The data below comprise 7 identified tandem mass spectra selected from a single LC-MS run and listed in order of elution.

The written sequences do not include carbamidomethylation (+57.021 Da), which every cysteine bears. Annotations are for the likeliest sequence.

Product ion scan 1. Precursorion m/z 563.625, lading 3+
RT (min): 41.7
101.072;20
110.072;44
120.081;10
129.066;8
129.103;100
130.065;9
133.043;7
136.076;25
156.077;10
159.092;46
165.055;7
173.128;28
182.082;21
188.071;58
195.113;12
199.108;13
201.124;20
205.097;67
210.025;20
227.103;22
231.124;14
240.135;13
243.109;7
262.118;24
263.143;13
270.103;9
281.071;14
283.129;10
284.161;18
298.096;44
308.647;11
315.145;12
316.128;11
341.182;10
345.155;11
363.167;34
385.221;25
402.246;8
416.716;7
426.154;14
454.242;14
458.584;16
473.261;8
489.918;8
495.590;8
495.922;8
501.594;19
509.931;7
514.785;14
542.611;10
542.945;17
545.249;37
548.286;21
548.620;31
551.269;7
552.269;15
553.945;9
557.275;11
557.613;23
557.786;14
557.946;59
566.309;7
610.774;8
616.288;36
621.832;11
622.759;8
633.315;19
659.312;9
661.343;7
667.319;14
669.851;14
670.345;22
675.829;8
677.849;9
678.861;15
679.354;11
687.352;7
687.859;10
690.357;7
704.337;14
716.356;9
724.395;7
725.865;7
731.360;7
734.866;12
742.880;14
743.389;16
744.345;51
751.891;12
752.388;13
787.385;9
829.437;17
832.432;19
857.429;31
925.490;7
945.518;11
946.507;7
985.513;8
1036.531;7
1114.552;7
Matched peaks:
m/z 101.07: imm. Q
m/z 133.04: imm. C(cam)
m/z 159.09: imm. W
m/z 205.10: y1
m/z 308.65: b5^2
m/z 315.15: y2-H2O
m/z 316.13: y2-NH3
m/z 385.22: b3
m/z 416.72: y6^2
m/z 473.26: y7^2
m/z 545.25: b4
m/z 557.61: prec-H2O^3
m/z 557.79: b9^2
m/z 557.95: prec-NH3^3
m/z 616.29: b5
m/z 621.83: b10^2
m/z 669.85: b11-H2O^2
m/z 670.35: b11-NH3^2
m/z 678.86: b11^2
m/z 704.34: y5
m/z 742.88: b12^2
m/z 744.35: b6
m/z 829.44: a7
m/z 832.43: y6
m/z 857.43: b7
m/z 945.52: y7
m/z 985.51: b8
m/z 1114.55: b9
Candidate peptides:
- RLDCAQLKEKNQW, firm, 99%
Neutral mass: 1687.853 Da

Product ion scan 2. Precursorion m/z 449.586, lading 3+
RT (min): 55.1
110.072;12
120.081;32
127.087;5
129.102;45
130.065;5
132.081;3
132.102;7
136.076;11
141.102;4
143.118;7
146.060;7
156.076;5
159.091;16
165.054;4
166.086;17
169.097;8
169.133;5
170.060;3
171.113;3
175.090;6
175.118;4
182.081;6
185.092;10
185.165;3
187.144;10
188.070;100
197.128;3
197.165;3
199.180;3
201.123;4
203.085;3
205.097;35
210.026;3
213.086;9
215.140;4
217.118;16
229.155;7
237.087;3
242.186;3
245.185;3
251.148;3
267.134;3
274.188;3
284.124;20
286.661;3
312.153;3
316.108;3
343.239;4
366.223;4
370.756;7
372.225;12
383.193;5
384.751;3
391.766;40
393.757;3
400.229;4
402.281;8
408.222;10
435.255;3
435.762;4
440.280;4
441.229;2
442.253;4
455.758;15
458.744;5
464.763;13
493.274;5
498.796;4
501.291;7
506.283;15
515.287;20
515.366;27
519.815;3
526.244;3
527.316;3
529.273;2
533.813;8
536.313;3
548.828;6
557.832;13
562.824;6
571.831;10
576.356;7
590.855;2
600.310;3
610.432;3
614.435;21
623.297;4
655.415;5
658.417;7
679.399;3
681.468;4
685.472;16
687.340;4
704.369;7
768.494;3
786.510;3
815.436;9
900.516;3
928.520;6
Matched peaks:
m/z 159.09: imm. W
m/z 205.10: y1
m/z 400.23: b3
m/z 408.22: b7^2
m/z 455.76: b8-H2O^2
m/z 464.76: b8^2
m/z 506.28: b9-H2O^2
m/z 515.29: b9^2
m/z 529.27: b4
m/z 562.82: b10-H2O^2
m/z 571.83: b10^2
m/z 600.31: b5
m/z 687.34: b6
m/z 815.44: b7
m/z 928.52: b8
Candidate peptides:
- RKDEASKITIW, firm, 99%
Neutral mass: 1345.736 Da

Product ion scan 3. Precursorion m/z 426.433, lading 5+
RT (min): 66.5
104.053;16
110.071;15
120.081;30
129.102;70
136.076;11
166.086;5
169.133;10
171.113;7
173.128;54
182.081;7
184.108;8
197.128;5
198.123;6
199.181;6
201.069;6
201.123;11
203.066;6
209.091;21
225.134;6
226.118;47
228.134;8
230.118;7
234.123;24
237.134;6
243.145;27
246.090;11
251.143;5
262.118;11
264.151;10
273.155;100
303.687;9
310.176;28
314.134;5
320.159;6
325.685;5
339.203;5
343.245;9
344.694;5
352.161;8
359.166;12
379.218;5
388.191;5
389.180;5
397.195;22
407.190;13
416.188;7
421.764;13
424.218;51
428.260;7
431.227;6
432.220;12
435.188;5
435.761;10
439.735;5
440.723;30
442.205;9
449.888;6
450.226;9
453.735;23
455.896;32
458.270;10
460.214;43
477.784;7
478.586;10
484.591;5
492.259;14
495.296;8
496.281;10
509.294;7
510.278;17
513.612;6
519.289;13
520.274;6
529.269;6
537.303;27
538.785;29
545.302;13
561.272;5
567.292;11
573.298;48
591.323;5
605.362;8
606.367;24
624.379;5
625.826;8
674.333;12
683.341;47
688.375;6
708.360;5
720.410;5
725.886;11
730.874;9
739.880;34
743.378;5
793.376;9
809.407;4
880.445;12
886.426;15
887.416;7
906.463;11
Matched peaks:
m/z 110.07: imm. H
m/z 136.08: imm. Y
m/z 182.08: y1
m/z 203.07: b2
m/z 310.18: y2
m/z 314.13: int. PTD
m/z 352.16: int. HVD
m/z 359.17: b3
m/z 407.19: y3-NH3
m/z 424.22: y3
m/z 432.22: a4
m/z 442.21: b4-H2O
m/z 455.90: b12^3
m/z 460.21: b4
m/z 519.29: y13^3
m/z 520.27: y4-NH3
m/z 537.30: y4
m/z 545.30: a5
m/z 567.29: b10-H2O^2
m/z 573.30: b5
m/z 625.83: b11^2
m/z 674.33: b12-H2O^2
m/z 683.34: b12^2
m/z 730.87: b13-H2O^2
m/z 739.88: b13^2
m/z 886.43: b8
Candidate peptides:
- SDRTIPTDKHVDLLINKY, firm, 99%
Neutral mass: 2127.129 Da

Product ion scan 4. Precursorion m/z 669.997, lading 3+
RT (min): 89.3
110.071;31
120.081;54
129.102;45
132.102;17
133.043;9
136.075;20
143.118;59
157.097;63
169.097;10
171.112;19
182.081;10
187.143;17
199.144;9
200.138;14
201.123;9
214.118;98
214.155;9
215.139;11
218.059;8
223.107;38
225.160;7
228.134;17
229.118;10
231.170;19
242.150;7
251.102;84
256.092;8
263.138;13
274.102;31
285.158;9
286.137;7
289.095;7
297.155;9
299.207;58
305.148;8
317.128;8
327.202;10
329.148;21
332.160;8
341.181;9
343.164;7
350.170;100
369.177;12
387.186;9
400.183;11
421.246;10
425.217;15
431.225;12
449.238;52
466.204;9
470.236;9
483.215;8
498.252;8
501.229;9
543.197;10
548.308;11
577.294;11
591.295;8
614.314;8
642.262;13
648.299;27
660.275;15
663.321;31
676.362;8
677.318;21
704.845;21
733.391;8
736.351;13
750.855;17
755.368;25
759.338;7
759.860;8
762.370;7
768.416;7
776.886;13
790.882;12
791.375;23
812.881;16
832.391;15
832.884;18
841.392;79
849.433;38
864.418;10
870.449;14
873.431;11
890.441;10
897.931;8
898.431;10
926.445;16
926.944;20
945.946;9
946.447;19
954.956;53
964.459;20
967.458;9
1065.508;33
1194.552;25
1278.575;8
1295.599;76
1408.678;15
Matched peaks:
m/z 110.07: imm. H
m/z 120.08: imm. F
m/z 129.10: a2
m/z 136.08: imm. Y
m/z 143.12: int. GL-CO
m/z 157.10: b2
m/z 171.11: int. GL
m/z 182.08: y1
m/z 187.14: int. TI-CO
m/z 201.12: int. DL-CO
m/z 214.12: b3
m/z 215.14: int. TI
m/z 228.13: int. GGL
m/z 229.12: int. DL
m/z 256.09: int. GDT-H2O
m/z 274.10: int. GDT
m/z 286.14: int. LGD
m/z 299.21: a4
m/z 327.20: b4
m/z 329.15: y2
m/z 387.19: int. LGDT
m/z 425.22: y6^2
m/z 466.20: y3
m/z 648.30: y10^2
m/z 704.85: y11^2
m/z 736.35: y5
m/z 755.37: y12^2
m/z 812.88: y13^2
m/z 832.39: y14-H2O^2
m/z 832.88: y14-NH3^2
m/z 841.39: y14^2
m/z 849.43: y6
m/z 897.93: y15^2
m/z 898.43: y15^2 iso1
m/z 926.45: y16^2
m/z 926.94: y16^2 iso1
m/z 945.95: y17-H2O^2
m/z 946.45: y7-H2O
m/z 954.96: y17^2
m/z 964.46: y7
m/z 1065.51: y8
m/z 1194.55: y9
m/z 1278.58: y10-NH3
m/z 1295.60: y10
m/z 1408.68: y11
Candidate peptides:
- VGGLGDTITETDLRNHFY, firm, 99%
Neutral mass: 2006.969 Da
Probably co-isolated: SYVVVGAGSAGCVL (2+), giving y1 132.10, y2 231.17, b2 251.10, b3 350.17, b4 449.24, b5 548.31, b7 676.36, b8 733.39, y9 791.38, y10 890.44

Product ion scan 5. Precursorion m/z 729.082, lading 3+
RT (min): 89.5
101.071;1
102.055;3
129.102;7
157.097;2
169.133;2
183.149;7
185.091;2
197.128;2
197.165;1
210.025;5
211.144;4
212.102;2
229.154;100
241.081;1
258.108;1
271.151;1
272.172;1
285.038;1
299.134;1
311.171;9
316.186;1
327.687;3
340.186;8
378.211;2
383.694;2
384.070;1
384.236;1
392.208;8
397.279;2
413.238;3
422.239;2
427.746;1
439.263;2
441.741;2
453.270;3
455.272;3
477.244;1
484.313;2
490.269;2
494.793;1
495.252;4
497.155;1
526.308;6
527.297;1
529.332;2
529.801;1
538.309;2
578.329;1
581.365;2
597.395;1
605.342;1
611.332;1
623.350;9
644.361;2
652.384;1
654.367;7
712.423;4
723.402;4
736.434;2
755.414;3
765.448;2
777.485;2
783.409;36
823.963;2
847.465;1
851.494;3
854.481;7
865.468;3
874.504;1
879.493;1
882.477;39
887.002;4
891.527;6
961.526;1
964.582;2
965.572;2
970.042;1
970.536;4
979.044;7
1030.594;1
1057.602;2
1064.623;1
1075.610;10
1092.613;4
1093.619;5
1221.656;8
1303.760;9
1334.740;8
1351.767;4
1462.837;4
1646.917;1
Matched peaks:
m/z 101.07: imm. Q
m/z 102.06: imm. E
m/z 157.10: int. PS-CO
m/z 169.13: int. VP-CO
m/z 185.09: int. PS
m/z 197.13: int. VP
m/z 211.14: y2-H2O
m/z 212.10: int. NP
m/z 229.15: y2
m/z 258.11: int. QE
m/z 271.15: b2
m/z 299.13: int. NPS
m/z 311.17: int. PVN
m/z 316.19: y3
m/z 327.69: b6^2
m/z 340.19: int. PIE
m/z 383.69: b7-NH3^2
m/z 384.24: b3
m/z 392.21: b7^2
m/z 413.24: y4
m/z 439.26: int. KPVN
m/z 441.74: b8^2
m/z 453.27: int. PIEI
m/z 455.27: b4
m/z 484.31: int. IEIK
m/z 490.27: b9^2
m/z 495.25: int. PVNPS
m/z 526.31: b5
m/z 581.37: int. PIEIK
m/z 611.33: b11^2
m/z 652.38: y12^2
m/z 654.37: b6
m/z 723.40: y7
m/z 755.41: a7
m/z 783.41: b7
m/z 851.49: y8
m/z 854.48: a8
m/z 882.48: b8
m/z 887.00: b16^2
m/z 961.53: b9-H2O
m/z 964.58: y9
m/z 970.04: b18-H2O^2
m/z 970.54: b18-NH3^2
m/z 979.04: b18^2
m/z 1064.62: a10
m/z 1092.61: b10
m/z 1093.62: y10
m/z 1221.66: b11
m/z 1303.76: y12
m/z 1334.74: b12
m/z 1462.84: b13
Candidate peptides:
- NRIAAQEVPIEIKPVNPSPL, firm, 99%
Neutral mass: 2184.224 Da

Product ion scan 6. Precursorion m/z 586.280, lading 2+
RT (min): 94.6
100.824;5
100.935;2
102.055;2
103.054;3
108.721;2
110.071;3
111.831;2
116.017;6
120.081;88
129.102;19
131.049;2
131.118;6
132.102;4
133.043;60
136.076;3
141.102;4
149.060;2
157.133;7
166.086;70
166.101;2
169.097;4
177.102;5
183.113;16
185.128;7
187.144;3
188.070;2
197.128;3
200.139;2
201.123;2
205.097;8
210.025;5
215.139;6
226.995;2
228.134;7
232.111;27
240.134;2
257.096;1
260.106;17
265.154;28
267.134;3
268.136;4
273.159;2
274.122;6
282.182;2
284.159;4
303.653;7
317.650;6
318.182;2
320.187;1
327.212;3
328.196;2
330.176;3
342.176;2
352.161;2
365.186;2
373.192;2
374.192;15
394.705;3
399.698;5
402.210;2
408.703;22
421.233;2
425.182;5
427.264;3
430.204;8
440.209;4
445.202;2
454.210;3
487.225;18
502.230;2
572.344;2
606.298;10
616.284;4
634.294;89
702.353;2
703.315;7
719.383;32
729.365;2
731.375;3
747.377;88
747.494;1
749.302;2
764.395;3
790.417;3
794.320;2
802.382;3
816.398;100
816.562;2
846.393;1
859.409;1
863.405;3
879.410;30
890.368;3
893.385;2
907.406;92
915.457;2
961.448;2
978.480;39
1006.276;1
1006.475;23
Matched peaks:
m/z 102.06: imm. E
m/z 120.08: imm. F
m/z 133.04: imm. C(cam)
m/z 166.09: y1
m/z 177.10: int. GF-CO
m/z 205.10: int. GF
m/z 232.11: int. CV-CO
m/z 260.11: int. CV
m/z 265.15: y2
m/z 274.12: int. LC
m/z 317.65: b6^2
m/z 318.18: int. GFL
m/z 365.19: b7-H2O^2
m/z 373.19: int. LCV
m/z 374.19: b7^2
m/z 402.21: a4
m/z 425.18: y3
m/z 430.20: b4
m/z 445.20: b8-H2O^2
m/z 454.21: b8^2
m/z 487.23: b5
m/z 606.30: a6
m/z 616.28: b6-H2O
m/z 634.29: b6
m/z 719.38: a7
m/z 729.37: b7-H2O
m/z 747.38: b7
m/z 879.41: a8
m/z 907.41: b8
m/z 978.48: a9
m/z 1006.48: b9
Candidate peptides:
- RSGEGFLCVF, firm, 99%
Neutral mass: 1170.545 Da

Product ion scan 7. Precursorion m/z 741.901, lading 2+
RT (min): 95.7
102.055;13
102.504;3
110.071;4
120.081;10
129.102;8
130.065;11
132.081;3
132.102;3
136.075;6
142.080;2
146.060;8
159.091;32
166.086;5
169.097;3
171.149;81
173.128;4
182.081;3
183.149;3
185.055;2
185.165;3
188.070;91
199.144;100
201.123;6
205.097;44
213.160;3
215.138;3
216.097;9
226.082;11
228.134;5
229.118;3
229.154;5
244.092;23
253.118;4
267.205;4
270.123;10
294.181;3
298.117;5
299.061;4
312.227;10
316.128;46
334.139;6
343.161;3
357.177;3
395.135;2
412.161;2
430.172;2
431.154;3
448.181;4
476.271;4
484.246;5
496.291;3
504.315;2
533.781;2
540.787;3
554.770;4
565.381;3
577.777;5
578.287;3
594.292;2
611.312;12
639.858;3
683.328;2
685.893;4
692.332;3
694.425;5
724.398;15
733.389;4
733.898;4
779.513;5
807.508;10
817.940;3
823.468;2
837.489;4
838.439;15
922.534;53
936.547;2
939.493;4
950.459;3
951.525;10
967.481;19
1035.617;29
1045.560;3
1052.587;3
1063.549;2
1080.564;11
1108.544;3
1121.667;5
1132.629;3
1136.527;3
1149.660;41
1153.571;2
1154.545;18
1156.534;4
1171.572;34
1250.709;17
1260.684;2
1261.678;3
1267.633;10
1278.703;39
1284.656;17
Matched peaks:
m/z 102.06: imm. E
m/z 159.09: imm. W
m/z 171.15: a2
m/z 185.17: int. VL-CO
m/z 199.14: b2
m/z 201.12: int. ID-CO
m/z 205.10: y1
m/z 213.16: int. VL
m/z 216.10: int. NE-CO
m/z 226.08: int. NE-H2O
m/z 228.13: int. LN
m/z 229.12: int. ID
m/z 244.09: int. NE
m/z 312.23: b3
m/z 316.13: y2-H2O
m/z 334.14: y2
m/z 343.16: int. DLN
m/z 357.18: int. LNE
m/z 430.17: y3-H2O
m/z 431.15: y3-NH3
m/z 448.18: y3
m/z 496.29: int. LPRE
m/z 565.38: b5
m/z 577.78: y9-NH3^2
m/z 611.31: int. PREID
m/z 639.86: b11^2
m/z 694.43: b6
m/z 724.40: int. PREIDL
m/z 733.39: prec-NH3^2
m/z 779.51: a7
m/z 807.51: b7
m/z 922.53: b8
m/z 1035.62: b9
m/z 1121.67: a10
m/z 1132.63: b10-NH3
m/z 1149.66: b10
m/z 1153.57: y9-H2O
m/z 1154.55: y9-NH3
m/z 1171.57: y9
m/z 1250.71: a11
m/z 1260.68: b11-H2O
m/z 1261.68: b11-NH3
m/z 1267.63: y10-NH3
m/z 1278.70: b11
m/z 1284.66: y10
Candidate peptides:
- VVLPREIDLNEW, firm, 99%
Neutral mass: 1481.787 Da

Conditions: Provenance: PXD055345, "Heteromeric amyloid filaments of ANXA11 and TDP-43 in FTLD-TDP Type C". This sample is of Homo sapiens origin. Sarkosyl-insoluble filaments were extracted from cortex of individuals with FTLD-TDP Type C and analysed by chymotryptic peptide mass spectrometry. The aim was to identify the proteins that make up the filaments, including ANXA11 together with TDP-43. Runs are STAGE-tip peptide fractions from two individuals. Sample details: material: prefrontal cortex, sarkosyl-insoluble filament extract; clinical group: FTLD-TDP type C; extract: sarkosyl-insoluble, chymotrypsin digest; fraction: 4. The protein sample was treated with chymotrypsin for digestion. Peptides were fragmented with HCD and the spectra were recorded on Q Exactive Plus.